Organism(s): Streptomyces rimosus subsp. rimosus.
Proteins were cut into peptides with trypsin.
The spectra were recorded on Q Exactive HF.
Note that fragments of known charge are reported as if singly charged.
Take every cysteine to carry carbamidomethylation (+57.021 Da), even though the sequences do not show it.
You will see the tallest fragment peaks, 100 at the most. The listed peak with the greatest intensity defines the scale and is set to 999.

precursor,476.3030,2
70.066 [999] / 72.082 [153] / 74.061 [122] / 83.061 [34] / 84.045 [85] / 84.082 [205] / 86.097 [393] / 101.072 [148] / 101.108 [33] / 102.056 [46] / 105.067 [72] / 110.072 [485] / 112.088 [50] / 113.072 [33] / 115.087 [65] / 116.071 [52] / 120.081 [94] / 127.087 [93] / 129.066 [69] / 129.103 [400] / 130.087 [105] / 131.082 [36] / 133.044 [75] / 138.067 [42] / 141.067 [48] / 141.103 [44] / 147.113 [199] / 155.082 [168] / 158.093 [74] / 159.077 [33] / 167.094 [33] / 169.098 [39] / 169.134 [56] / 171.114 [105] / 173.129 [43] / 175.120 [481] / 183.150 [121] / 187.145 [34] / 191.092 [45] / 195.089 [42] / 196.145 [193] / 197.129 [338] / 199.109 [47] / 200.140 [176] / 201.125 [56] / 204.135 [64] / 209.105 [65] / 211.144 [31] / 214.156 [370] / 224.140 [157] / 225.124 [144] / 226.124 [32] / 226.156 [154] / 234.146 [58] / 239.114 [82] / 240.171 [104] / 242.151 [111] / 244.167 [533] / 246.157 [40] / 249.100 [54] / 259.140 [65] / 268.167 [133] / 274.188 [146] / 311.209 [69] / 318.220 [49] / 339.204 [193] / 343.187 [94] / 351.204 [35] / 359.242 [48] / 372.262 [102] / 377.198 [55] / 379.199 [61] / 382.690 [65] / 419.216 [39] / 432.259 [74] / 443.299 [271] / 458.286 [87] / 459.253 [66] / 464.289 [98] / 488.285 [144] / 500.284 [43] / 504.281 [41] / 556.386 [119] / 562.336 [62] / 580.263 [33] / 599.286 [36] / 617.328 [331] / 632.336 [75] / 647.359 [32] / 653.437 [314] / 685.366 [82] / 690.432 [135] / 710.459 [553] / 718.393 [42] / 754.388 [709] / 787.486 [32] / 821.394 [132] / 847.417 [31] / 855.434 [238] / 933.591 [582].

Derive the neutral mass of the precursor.
A neutral mass of 950.591 Da follows from (m/z − 1.00728) × 2.

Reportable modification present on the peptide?
No, none to report.

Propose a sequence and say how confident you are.
QLGPIAKPK
ID confidence: 99%

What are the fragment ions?
mz,ion
70.066,P immonium
84.045,Q-NH3 immonium
84.082,K-NH3 immonium
86.097,L/I immonium
101.072,a(1)+
101.108,K immonium
129.103,y(1)-H2O+
130.087,y(1)-NH3+
147.113,y(1)+
214.156,a(2)+
224.140,b(2)-H2O+
225.124,b(2)-NH3+
226.156,y(2)-H2O+
242.151,b(2)+
244.167,y(2)+
268.167,internal LGP
339.204,internal GPIA
372.262,y(3)+
379.199,b(4)-NH3+
443.299,y(4)+
556.386,y(5)+
562.336,b(6)-H2O+
653.437,y(6)+
690.432,b(7)-H2O+
710.459,y(7)+
787.486,b(8)-H2O+

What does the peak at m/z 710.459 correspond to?
The peak at m/z 710.459 is y(7)+: the last 7 residues (GPIAKPK), charge 1+.

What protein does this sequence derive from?
Acetyl-coenzyme A synthetase (acsA2, A0ABY3Z215), residues 606 to 614.

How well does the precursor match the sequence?
A theoretical m/z of 476.3029 puts the error at +0.2 ppm.

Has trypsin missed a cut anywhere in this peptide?
Count: 0.